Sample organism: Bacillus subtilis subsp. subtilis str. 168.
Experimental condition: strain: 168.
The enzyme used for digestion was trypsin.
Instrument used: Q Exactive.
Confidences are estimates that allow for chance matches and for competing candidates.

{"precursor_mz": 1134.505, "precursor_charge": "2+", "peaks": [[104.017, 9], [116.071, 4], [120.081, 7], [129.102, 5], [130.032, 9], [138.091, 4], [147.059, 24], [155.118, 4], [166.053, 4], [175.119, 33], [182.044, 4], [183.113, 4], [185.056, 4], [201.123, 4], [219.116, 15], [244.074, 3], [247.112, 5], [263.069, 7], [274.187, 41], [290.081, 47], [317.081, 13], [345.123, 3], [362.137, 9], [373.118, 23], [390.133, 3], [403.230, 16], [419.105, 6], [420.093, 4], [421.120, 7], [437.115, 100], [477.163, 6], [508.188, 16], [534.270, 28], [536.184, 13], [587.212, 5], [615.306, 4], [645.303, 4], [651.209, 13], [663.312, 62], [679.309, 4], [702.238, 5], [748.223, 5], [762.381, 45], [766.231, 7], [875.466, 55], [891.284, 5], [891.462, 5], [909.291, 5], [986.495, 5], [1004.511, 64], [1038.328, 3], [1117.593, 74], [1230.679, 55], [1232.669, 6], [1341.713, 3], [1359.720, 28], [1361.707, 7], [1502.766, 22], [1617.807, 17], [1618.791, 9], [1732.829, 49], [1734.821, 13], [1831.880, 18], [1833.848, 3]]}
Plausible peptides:
1. C[+71.0371]DM[+15.9949]VDDE[+14.0157]ELLELVEMEVR	tentative
Observed mass: 2266.995 Da
Peak assignments: 175.119: y1 | 274.187: y2 | 403.230: y3 | 534.270: y4 | 663.312: y5 | 762.381: y6 | 875.466: y7 | 1004.511: y8 | 1117.593: y9 | 1230.679: y10 | 1359.720: y11 | 1502.766: y12 | 1617.807: y13 | 1732.829: y14 | 1831.880: y15 | 290.081: b2 | 437.115: b3 | 536.184: b4 | 651.209: b5 | 766.231: b6 | 909.291: b7 | 1038.328: b8 | 645.303: y5-H2O | 986.495: y8-H2O | 1341.713: y11-H2O | 373.118: b3-CH4SO | 419.105: b3-H2O | 587.212: b5-CH4SO | 702.238: b6-CH4SO | 748.223: b6-H2O | 891.284: b7-H2O | 147.059: a1 | 508.188: a4 | 219.116: int(M[+15.9949]V-CO) | 247.112: int(M[+15.9949]V) | 263.069: int(DM[+15.9949]) | 362.137: int(DM[+15.9949]V) | 390.133: int(EME) | 477.163: int(DM[+15.9949]VD)